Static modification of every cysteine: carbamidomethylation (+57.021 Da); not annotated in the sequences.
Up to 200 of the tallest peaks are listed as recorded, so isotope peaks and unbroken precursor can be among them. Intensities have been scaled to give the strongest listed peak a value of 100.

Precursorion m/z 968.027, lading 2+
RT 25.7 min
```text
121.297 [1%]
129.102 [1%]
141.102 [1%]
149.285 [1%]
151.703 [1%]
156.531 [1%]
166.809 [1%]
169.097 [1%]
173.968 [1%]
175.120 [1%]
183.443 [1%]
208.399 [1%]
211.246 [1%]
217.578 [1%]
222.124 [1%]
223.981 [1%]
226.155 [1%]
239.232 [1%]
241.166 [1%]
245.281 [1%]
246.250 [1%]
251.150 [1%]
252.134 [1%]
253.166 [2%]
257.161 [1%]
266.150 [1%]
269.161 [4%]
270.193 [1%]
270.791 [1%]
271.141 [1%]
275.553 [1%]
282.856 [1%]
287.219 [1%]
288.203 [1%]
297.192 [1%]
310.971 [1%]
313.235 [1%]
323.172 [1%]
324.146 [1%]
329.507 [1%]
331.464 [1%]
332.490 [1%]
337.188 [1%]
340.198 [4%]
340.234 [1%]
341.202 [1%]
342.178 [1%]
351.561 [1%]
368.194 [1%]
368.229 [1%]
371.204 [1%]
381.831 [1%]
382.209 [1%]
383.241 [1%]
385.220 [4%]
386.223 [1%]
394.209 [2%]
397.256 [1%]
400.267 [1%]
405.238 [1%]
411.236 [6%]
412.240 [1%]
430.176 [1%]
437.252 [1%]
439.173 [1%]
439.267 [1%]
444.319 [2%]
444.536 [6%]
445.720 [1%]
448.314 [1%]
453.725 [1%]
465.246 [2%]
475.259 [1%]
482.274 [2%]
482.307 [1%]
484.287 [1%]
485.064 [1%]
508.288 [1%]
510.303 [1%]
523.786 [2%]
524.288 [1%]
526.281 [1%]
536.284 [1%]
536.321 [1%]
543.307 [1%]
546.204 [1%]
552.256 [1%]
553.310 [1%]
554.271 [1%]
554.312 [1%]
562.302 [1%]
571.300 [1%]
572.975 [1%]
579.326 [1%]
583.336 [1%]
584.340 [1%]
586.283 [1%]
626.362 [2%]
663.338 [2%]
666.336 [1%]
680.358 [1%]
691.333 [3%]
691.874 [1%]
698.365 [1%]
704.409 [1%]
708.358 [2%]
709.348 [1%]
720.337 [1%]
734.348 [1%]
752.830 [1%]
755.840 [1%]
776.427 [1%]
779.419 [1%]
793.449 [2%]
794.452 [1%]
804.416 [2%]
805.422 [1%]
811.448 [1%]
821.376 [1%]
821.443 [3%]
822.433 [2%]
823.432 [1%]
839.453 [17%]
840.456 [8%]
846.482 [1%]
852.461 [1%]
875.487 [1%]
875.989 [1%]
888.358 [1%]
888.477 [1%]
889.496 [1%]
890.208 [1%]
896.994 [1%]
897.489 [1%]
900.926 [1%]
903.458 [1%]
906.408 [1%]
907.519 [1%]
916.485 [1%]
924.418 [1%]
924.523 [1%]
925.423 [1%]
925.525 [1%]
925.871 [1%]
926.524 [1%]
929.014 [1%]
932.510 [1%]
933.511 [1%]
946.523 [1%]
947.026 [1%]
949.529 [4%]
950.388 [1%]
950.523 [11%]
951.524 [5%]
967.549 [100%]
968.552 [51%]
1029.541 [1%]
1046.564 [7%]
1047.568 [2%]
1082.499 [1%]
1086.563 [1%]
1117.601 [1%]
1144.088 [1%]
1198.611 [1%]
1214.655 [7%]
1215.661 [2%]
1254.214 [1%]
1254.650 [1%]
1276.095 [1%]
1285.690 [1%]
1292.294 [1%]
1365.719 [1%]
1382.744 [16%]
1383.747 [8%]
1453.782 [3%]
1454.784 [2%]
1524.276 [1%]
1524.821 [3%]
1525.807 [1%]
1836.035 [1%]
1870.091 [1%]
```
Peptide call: [Carbamyl]-AAPKAAPAPAPPPEPERPK
Confidence in the match: 0.99
Intensity explained: 22%
Bonds covered: 11 of 18
Protein match: Myosin light chain 3 (MYL3, P08590)
Position in protein: 15-33
Protein's organism: Homo sapiens
Matched peaks:
  400.267 y3
  626.362 y5
  852.461 y7
  1046.564 y9
  523.786 y9 2+
  1117.601 y10
  1214.655 y11
  1285.690 y12
  1382.744 y13
  691.874 y13 2+
  1453.782 y14
  1524.821 y15
  875.487 y17 2+
  411.236 b4
  482.274 b5
  553.310 b6
  889.496 b10
  129.102 y1-H2O
  226.155 y2-H2O
  383.241 y3-NH3
  1029.541 y9-NH3
  1365.719 y13-NH3
  394.209 b4-NH3
  465.246 b5-NH3
  536.284 b6-NH3
  266.150 PAP internal
  297.192 APK internal
  337.188 APAP internal
  368.229 APKA internal
  536.321 PKAAPA internal
  412.240 b4 isotope
  524.288 y9 2+ isotope
  554.312 b6 isotope
  875.989 y17 2+ isotope
  1047.568 y9 isotope
  1215.661 y11 isotope
  1383.747 y13 isotope
  1454.784 y14 isotope

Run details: Material from Homo sapiens was analysed. Conditions of this sample: clinical group: histologically normal; time: adult; material: esophagus; extract: basic reversed-phase peptide fractionation; method: basic reversed-phase fractionation, LTQ Orbitrap Elite; fraction: 22. Proteolytic enzyme: trypsin. Fragmented by HCD.